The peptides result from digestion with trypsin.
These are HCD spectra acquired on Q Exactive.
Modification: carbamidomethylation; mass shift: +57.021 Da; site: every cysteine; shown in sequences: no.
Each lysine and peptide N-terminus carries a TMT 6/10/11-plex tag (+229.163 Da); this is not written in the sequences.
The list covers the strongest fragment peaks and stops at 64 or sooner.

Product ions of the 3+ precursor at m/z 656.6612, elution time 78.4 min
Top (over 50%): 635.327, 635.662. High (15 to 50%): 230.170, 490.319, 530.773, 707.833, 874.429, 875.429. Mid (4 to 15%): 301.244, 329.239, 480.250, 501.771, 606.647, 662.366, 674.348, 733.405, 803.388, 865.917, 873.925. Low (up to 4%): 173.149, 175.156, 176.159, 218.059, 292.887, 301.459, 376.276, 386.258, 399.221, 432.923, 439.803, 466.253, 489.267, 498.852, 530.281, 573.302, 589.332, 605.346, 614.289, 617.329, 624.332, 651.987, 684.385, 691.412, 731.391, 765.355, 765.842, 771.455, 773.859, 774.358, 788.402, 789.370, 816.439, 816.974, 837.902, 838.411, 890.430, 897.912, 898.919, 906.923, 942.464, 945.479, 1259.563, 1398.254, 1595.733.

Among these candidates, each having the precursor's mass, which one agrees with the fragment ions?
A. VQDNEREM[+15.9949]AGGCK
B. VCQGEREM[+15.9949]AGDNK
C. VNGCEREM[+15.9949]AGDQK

VCQGEREM[+15.9949]AGDNK (B).

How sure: 99%
Peak labels: 635.662: prec-CH4SO^3 M+1; 635.327: prec-CH4SO^3; 230.170: tag ion; 490.319: y2; 662.366: y4; 301.244: a1; 733.405: y5; 803.388: b5; 480.250: b6^2; 329.239: b1; 674.348: b4; 605.346: y3; 376.276: y1; 617.329: b3; 589.332: a3; 942.464: b6-NH3; 489.267: b2; 945.479: y7-CH4SO; 816.439: y6-CH4SO